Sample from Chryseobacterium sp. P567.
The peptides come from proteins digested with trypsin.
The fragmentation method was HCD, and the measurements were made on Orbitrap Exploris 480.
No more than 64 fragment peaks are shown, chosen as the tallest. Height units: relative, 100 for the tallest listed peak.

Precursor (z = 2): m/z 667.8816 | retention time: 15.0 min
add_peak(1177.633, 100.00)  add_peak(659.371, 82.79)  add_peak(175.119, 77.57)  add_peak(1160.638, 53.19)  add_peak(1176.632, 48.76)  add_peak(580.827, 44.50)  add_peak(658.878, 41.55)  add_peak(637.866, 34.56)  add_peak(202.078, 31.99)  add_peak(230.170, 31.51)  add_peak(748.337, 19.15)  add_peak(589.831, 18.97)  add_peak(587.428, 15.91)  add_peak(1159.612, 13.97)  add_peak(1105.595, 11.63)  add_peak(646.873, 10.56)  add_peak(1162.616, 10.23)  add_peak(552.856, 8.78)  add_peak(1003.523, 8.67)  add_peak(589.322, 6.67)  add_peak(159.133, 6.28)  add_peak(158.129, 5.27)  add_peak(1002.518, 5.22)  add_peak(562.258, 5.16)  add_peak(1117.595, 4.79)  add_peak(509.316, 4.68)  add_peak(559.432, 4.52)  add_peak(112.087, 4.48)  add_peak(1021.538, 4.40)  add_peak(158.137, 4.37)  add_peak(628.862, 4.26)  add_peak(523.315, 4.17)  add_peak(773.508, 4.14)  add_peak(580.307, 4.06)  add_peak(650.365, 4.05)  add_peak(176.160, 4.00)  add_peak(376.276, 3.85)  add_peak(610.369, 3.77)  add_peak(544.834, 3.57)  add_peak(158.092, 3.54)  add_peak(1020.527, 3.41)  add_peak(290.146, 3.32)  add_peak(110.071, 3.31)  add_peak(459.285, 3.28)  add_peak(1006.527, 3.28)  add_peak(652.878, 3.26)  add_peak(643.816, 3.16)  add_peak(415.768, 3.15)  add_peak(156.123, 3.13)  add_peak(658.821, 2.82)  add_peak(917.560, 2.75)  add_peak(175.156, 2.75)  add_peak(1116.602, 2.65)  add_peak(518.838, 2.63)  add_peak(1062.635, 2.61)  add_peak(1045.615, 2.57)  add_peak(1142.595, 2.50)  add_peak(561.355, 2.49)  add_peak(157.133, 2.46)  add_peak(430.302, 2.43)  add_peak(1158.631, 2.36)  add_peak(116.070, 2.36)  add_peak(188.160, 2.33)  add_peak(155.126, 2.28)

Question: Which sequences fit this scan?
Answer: [TMT6plex]-K[TMT6plex]WGSQDR
Confidence: 95%

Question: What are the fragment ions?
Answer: [(659.371, "precursor-NH3 2+"), (175.119, "y1"), (1160.638, "b6"), (580.827, "b6 2+"), (658.878, "precursor-H2O 2+"), (230.170, "whole tag"), (748.337, "y6"), (587.428, "b1"), (562.258, "y5"), (559.432, "a1"), (112.087, "imm R-NH3"), (523.315, "b5 2+"), (773.508, "b2"), (158.092, "y1-NH3"), (290.146, "y2"), (459.285, "b4 2+"), (917.560, "b4"), (1045.615, "b5")]